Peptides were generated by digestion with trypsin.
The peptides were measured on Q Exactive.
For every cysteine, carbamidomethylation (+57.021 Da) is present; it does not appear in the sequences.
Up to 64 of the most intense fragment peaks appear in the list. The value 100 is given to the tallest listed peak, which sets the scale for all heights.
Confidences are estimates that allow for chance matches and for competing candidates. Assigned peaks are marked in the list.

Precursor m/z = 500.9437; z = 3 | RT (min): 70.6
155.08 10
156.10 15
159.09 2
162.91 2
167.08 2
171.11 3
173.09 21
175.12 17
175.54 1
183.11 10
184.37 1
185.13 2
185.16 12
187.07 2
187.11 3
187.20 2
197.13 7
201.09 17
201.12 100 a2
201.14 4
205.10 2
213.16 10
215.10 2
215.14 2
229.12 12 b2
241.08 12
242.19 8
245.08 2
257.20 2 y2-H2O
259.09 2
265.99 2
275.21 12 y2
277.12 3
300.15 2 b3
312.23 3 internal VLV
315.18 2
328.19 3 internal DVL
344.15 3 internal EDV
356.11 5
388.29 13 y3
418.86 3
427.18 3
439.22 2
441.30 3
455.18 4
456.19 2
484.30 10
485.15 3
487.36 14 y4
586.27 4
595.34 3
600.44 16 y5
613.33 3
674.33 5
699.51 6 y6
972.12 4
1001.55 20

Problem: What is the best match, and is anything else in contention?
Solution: DIAEEEDVLVLKK (prob. 99%)

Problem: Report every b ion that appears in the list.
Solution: b2 and b3.

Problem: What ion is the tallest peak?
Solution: The peak at m/z 201.12 is the ion a2, which here means the first 2 residues (DI), charge 1+, minus CO.

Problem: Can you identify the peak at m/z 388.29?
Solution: It is y3 at m/z 388.29: the last 3 residues (LKK), charge 1+.